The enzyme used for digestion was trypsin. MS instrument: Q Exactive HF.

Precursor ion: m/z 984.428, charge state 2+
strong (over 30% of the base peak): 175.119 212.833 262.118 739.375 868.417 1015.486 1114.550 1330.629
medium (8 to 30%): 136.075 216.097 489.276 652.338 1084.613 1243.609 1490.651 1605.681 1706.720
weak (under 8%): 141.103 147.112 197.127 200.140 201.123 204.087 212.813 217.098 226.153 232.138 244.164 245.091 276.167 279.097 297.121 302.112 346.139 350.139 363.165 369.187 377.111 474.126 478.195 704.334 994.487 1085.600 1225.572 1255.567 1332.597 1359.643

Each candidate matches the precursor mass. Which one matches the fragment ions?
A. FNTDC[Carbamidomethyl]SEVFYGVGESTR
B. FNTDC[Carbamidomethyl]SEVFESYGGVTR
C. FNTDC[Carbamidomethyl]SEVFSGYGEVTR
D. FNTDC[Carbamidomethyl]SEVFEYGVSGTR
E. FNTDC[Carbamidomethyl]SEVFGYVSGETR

B; FNTDC[Carbamidomethyl]SEVFESYGGVTR. b and y ions with a match: 13 for A, 16 for B, 13 for C, 14 for D and 13 for E.

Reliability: very strong
Annotation: 175.119 y1, 276.167 y2, 489.276 y5, 652.338 y6, 739.375 y7, 868.417 y8, 1015.486 y9, 1114.550 y10, 1243.609 y11, 1330.629 y12, 1490.651 y13, 1605.681 y14, 1706.720 y15, 262.118 b2, 363.165 b3, 478.195 b4, 1225.572 y11-H2O, 245.091 b2-NH3, 346.139 b3-NH3, 201.123 int. VT, 216.097 int. NT, 377.111 int. TDC[Carbamidomethyl], 136.075 immonium Y